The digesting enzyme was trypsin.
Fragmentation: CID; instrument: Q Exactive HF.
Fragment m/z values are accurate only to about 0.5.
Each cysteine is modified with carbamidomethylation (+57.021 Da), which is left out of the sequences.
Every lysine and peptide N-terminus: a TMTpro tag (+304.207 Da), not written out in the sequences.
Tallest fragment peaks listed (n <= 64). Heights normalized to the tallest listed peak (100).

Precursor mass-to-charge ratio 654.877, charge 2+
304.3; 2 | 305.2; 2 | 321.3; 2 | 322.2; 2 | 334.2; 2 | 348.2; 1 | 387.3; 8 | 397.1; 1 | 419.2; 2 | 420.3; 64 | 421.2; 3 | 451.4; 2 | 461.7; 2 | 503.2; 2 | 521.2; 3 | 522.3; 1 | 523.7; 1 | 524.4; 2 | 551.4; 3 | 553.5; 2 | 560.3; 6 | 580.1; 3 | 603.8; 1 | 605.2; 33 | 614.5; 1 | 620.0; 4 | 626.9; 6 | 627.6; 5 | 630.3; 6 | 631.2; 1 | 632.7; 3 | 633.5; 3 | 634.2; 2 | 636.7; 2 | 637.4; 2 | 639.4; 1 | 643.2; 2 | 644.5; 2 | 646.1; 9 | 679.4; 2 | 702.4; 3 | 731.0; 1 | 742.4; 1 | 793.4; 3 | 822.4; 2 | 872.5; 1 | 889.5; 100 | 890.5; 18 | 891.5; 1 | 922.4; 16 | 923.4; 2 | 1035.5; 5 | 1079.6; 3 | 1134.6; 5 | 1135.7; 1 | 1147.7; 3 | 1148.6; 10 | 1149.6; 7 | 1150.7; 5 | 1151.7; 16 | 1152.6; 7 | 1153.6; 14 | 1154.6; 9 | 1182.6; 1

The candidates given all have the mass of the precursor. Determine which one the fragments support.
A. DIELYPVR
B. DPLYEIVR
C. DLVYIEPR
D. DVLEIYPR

Option B.

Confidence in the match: near certain, 99%
Peak labels:
ion	m/z
y3+	387.3
b1+	420.3
b1+ 13C	421.2
b3+	630.3
b3+ 13C	631.2
precursor-H2O++	646.1
b4+	793.4
y7+	889.5
y7+ 13C	890.5
b5+	922.4
b5+ 13C	923.4
b6+	1035.5
b7+	1134.6
b7+ 13C	1135.7